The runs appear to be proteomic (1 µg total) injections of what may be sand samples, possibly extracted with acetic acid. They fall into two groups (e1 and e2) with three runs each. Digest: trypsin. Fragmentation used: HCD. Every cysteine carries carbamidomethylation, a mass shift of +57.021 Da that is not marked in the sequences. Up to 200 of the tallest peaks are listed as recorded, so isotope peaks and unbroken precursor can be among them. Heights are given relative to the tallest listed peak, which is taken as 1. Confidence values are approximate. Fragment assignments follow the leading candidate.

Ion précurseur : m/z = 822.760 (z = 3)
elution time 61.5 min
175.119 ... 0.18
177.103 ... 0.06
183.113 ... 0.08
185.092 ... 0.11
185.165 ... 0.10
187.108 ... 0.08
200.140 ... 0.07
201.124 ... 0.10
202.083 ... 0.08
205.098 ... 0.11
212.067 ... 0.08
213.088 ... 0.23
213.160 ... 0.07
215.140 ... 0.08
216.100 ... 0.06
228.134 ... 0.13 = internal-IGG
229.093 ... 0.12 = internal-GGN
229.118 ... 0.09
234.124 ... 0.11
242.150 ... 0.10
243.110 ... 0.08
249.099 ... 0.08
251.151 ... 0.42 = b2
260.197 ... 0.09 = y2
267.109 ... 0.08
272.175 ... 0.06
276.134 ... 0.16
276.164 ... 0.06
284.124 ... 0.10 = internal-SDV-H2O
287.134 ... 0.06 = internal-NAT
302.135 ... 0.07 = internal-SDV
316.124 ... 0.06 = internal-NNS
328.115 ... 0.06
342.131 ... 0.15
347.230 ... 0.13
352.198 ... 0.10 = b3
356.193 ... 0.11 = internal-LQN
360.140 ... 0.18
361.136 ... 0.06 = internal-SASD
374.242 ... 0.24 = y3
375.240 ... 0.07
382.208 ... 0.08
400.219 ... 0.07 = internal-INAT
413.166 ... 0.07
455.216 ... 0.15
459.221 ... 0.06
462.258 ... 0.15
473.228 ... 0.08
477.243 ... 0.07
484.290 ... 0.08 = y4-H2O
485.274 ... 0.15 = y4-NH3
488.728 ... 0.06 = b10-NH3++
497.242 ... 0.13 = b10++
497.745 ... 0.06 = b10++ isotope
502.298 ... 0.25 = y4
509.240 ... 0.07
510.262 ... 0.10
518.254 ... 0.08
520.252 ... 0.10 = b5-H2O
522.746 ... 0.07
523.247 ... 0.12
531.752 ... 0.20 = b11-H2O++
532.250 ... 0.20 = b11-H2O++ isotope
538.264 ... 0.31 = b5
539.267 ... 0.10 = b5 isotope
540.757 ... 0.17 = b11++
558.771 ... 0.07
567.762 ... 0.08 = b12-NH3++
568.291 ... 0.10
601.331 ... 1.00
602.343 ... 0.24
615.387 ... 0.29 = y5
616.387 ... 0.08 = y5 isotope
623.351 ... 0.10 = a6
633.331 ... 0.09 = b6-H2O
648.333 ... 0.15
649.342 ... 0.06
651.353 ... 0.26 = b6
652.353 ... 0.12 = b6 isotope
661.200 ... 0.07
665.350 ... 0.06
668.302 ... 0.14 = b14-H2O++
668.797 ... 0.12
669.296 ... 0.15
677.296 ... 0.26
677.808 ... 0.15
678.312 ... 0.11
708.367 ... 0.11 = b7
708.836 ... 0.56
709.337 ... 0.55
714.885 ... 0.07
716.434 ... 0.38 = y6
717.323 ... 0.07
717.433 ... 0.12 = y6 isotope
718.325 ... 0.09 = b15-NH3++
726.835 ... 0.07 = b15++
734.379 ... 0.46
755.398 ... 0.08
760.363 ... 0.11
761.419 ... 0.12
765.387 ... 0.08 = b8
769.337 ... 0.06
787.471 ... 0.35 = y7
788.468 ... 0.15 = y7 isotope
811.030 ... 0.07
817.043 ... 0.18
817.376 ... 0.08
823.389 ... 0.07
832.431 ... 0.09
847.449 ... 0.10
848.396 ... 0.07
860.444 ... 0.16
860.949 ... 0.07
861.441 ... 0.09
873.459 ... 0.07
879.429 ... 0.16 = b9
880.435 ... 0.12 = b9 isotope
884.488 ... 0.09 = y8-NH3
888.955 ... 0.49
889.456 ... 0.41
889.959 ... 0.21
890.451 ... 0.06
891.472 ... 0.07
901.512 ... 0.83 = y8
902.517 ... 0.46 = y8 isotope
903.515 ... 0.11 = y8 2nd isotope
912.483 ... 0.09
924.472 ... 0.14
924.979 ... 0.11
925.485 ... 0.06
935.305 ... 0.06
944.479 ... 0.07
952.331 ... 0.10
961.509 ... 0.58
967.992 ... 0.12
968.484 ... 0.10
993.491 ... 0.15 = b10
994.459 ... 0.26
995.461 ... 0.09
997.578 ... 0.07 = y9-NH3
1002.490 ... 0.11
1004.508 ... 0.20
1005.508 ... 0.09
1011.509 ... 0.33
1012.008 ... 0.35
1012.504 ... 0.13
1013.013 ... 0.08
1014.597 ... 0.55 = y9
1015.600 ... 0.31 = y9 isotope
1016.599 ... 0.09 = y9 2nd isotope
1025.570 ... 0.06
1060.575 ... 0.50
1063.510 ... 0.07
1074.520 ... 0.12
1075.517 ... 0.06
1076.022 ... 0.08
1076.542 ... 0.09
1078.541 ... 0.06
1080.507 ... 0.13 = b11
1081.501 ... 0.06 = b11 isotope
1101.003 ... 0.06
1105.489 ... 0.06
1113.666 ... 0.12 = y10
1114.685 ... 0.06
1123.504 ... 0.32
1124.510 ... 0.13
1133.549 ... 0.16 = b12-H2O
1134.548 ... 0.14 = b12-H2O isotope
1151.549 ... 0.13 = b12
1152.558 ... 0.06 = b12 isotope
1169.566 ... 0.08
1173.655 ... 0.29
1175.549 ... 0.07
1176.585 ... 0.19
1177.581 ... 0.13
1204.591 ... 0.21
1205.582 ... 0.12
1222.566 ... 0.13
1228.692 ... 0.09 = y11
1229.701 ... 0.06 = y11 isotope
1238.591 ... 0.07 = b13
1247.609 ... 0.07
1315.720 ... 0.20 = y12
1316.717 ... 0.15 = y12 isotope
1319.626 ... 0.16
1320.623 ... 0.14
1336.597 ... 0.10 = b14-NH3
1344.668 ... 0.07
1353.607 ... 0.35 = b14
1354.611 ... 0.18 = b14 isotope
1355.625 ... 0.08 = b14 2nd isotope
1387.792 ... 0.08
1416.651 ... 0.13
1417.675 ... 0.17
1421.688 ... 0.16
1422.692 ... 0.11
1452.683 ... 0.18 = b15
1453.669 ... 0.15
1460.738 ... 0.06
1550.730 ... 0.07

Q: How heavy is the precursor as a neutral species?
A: The calculation (m/z − 1.00728) × 3 returns 2465.258 Da.

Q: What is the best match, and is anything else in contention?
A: IHTADIGGNNSASDVINATLQNIK (very high)
Another precursor seems to contribute: EETLLVNIGSLSTGGR [z=2] - y1 175.12, b3 360.14, b4 473.23, y5 477.24, y8 734.38, y10 961.51, y11 1060.58, y12 1173.66, y14 1387.79